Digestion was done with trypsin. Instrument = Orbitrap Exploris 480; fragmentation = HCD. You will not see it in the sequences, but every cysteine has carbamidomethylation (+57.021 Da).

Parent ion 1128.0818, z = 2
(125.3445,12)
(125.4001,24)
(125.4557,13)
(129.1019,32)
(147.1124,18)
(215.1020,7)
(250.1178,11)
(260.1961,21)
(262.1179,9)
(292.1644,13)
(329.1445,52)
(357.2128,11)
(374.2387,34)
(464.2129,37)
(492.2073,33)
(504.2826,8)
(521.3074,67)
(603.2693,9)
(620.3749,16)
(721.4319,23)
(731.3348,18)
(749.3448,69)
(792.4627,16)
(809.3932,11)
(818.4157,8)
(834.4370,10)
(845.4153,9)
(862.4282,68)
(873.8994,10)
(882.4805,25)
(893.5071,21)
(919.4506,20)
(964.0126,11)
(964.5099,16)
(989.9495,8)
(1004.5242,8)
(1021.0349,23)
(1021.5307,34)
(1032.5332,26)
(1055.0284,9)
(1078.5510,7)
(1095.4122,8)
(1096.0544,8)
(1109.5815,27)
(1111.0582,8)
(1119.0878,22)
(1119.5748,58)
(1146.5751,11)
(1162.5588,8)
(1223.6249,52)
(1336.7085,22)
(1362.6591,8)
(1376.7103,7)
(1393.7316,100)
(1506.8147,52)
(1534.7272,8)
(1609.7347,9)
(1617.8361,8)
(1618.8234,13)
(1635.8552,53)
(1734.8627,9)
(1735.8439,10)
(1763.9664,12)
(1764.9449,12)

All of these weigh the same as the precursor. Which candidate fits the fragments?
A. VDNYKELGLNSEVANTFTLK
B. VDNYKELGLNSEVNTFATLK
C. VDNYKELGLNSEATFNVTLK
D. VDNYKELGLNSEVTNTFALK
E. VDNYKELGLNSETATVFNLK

E (VDNYKELGLNSETATVFNLK).

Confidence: 99%
Ions assigned: y1-H2O (129.1019), y1 (147.1124), b2 (215.1020), y2 (260.1961), int FN (262.1179), int YK (292.1644), b3 (329.1445), y3-NH3 (357.2128), y3 (374.2387), a4 (464.2129), b4 (492.2073), y4-NH3 (504.2826), y4 (521.3074), y5 (620.3749), b6-H2O (731.3348), b6 (749.3448), y7 (792.4627), b15-H2O²⁺ (809.3932), a7 (834.4370), b7 (862.4282), y16²⁺ (882.4805), y8 (893.5071), b8 (919.4506), y17²⁺ (964.0126), y17²⁺ isotope (964.5099), y18²⁺ (1021.0349), y18²⁺ isotope (1021.5307), b9 (1032.5332), b19²⁺ (1055.0284), y19²⁺ (1078.5510), y10 (1109.5815), prec-NH3²⁺ (1119.5748), b10 (1146.5751), y11 (1223.6249), y12 (1336.7085), b12 (1362.6591), y13-NH3 (1376.7103), y13 (1393.7316), y14 (1506.8147), b14 (1534.7272), y15-H2O (1617.8361), y15-NH3 (1618.8234), y15 (1635.8552), b16 (1734.8627), y16 (1763.9664)